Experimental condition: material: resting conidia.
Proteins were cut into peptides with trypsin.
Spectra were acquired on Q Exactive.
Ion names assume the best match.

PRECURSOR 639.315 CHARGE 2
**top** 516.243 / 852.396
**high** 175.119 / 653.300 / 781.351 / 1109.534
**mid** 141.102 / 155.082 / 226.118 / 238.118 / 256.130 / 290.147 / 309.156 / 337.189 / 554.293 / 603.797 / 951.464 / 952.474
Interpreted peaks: 141.102 a2, 155.082 internal PG, 175.119 y1, 226.118 b3, 238.118 internal PGT-H2O, 256.130 internal PGT, 290.147 y2, 309.156 b4-H2O, 516.243 y4, 554.293 internal PGTVAQ, 603.797 y11++, 653.300 y5, 781.351 y6, 852.396 y7, 951.464 y8, 952.474 y8 M+1, 1109.534 y10
Sequences that fit:
#1 APGTVAQHPEDR (99%)
Calculated monoisotopic mass: 1276.6160 Da
Share of listed intensity explained: 98%
Bond coverage: 10 of 11
Source protein: Regulatory protein SUAPRGA1 (AFUA_3G09030, Q4WXC6)
Observed mass: 1276.615 Da
Cleavage: one end was not made by the enzyme
Order not fixed by the main ion series: P9-E10